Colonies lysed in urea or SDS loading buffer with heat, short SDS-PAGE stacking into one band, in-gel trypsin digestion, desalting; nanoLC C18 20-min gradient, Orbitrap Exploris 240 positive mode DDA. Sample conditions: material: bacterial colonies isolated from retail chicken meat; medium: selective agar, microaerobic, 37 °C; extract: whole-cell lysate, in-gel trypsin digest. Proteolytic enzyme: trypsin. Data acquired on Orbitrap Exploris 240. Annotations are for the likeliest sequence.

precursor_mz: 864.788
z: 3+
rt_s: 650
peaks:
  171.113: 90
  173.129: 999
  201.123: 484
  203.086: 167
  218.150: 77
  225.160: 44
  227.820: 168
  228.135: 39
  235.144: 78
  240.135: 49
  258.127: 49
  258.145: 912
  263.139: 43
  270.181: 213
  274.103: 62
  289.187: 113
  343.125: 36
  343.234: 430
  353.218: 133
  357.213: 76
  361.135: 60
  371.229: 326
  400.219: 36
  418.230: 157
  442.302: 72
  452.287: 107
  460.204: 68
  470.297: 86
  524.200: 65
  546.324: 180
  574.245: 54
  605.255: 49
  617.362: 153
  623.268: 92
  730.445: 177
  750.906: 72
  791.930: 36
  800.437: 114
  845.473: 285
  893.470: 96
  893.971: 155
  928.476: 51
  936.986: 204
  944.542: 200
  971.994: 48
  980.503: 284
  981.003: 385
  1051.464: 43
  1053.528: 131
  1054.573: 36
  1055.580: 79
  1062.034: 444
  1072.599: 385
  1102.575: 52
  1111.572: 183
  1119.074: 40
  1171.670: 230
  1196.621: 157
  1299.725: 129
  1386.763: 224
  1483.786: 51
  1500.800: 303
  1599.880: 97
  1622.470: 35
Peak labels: internal-GI (171.113); a(2) (173.129); b(2) (201.123); y(2) (218.150); internal-QV (228.135); internal-VY-CO (235.144); b(3)-H2O (240.135); b(3) (258.145); internal-VY (263.139); internal-VGI (270.181); internal-SGE (274.103); y(3) (289.187); a(4) (343.234); b(4)-H2O (353.218); y(7)-NH3^2+ (357.213); internal-SSGE (361.135); b(4) (371.229); y(4)-H2O (400.219); y(4) (418.230); a(5) (442.302); b(5)-H2O (452.287); b(5) (470.297); y(5) (546.324); y(6) (617.362); y(7) (730.445); y(14)^2+ (750.906); y(15)-NH3^2+ (791.930); y(15)^2+ (800.437); y(8) (845.473); y(17)^2+ (893.470); y(17)^2+ iso1 (893.971); y(18)-NH3^2+ (928.476); y(18)^2+ (936.986); y(9) (944.542); y(19)-NH3^2+ (971.994); y(19)^2+ (980.503); y(19)^2+ iso1 (981.003); y(20)-NH3^2+ (1053.528); y(10)-NH3 (1055.580); y(20)^2+ (1062.034); y(10) (1072.599); y(21)^2+ (1111.572); y(11) (1171.670); y(23)^2+ (1196.621); y(12) (1299.725); y(13) (1386.763); y(14)-NH3 (1483.786); y(14) (1500.800); y(15) (1599.880)
Peptide: TVGIVYSSGEVNSQVQVDLAKEAAK
Match probability: 99%
Mods: none; Matched intensity: 90%; Backbone bonds with an ion: 21 of 24; Order not fixed by the main ion series: T1-V2, G9-E10, A24-K25